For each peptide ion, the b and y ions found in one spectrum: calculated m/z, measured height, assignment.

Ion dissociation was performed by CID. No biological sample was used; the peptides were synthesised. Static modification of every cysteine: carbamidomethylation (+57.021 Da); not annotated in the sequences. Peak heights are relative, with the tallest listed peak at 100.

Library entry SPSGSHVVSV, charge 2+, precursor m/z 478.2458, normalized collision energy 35
<185.0921, 8> (b2)
<205.1183, 56> (y2)
<270.6606, 1> (y5++)
<272.1241, 2> (b3)
<277.1219, 1> (b6++)
<304.1867, 6> (y3)
<314.1767, 1> (y6++)
<326.6561, 4> (b7++)
<329.1456, 1> (b4)
<376.1903, 21> (b8++)
<386.2034, 8> (y8++)
<403.2551, 3> (y4)
<416.1776, 1> (b5)
<419.7063, 32> (b9++)
<434.7298, 12> (y9++)
<540.3140, 1> (y5)
<553.2365, 3> (b6)
<627.3461, 1> (y6)
<652.3049, 18> (b7)
<684.3675, 6> (y7)
<751.3734, 100> (b8)
<771.3995, 17> (y8)
<838.4053, 14> (b9)
<868.4523, 1> (y9)

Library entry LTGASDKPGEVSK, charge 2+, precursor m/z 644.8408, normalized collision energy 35
<215.1390, 3> (b2)
<234.1448, 9> (y2)
<272.1605, 2> (b3)
<308.6687, 1> (y6++)
<333.2133, 11> (y3)
<337.1794, 1> (b7++)
<343.1976, 4> (b4)
<372.7162, 1> (y7++)
<414.2165, 3> (b9++)
<430.2296, 3> (b5)
<462.2558, 1> (y4)
<473.7456, 6> (y9++)
<478.7378, 1> (b10++)
<509.2642, 11> (y10++)
<519.2773, 4> (y5)
<537.7749, 100> (y11++)
<545.2566, 15> (b6)
<571.7880, 2> (b12++)
<588.2988, 61> (y12++)
<616.3301, 53> (y6)
<673.3515, 10> (b7)
<744.4250, 36> (y7)
<770.4043, 1> (b8)
<827.4258, 1> (b9)
<859.4520, 16> (y8)
<946.4840, 36> (y9)
<956.4683, 15> (b10)
<1017.5211, 4> (y10)
<1055.5367, 18> (b11)
<1074.5426, 30> (y11)
<1142.5688, 9> (b12)
<1175.5902, 2> (y12)

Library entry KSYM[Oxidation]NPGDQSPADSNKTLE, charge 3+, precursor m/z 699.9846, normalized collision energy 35
<216.1343, 1> (b2)
<261.1445, 7> (y2)
<346.1847, 1> (y6++)
<362.1922, 1> (y3)
<369.1680, 1> (b6++)
<379.1976, 2> (b3)
<439.2167, 2> (y8++)
<455.1922, 5> (b8++)
<487.7431, 40> (y9++)
<490.2871, 4> (y4)
<519.2215, 5> (b9++)
<526.2330, 8> (b4)
<531.2591, 23> (y10++)
<562.7375, 24> (b10++)
<595.2884, 4> (y11++)
<604.3301, 8> (y5)
<611.2639, 7> (b11++)
<640.2759, 9> (b5)
<646.7824, 11> (b12++)
<652.8019, 3> (y12++)
<681.3126, 20> (y13++)
<691.3621, 36> (y6)
<704.2959, 1> (b13++)
<729.8390, 12> (y14++)
<737.3287, 2> (b6)
<747.8119, 11> (b14++)
<786.8605, 5> (y15++)
<794.3502, 2> (b7)
<804.8334, 3> (b15++)
<806.3890, 14> (y7)
<860.3782, 8> (y16++)
<868.8809, 16> (b16++)
<877.4261, 6> (y8)
<909.3771, 13> (b8)
<919.4047, 86> (b17++)
<974.4789, 32> (y9)
<975.9467, 100> (b18++)
<985.4258, 17> (y18++)
<1037.4357, 6> (b9)
<1061.5110, 4> (y10)
<1124.4677, 18> (b10)
<1189.5696, 1> (y11)
<1292.5576, 1> (b12)
<1304.5964, 1> (y12)
<1361.6179, 1> (y13)
<1407.5845, 1> (b13)
<1494.6166, 1> (b14)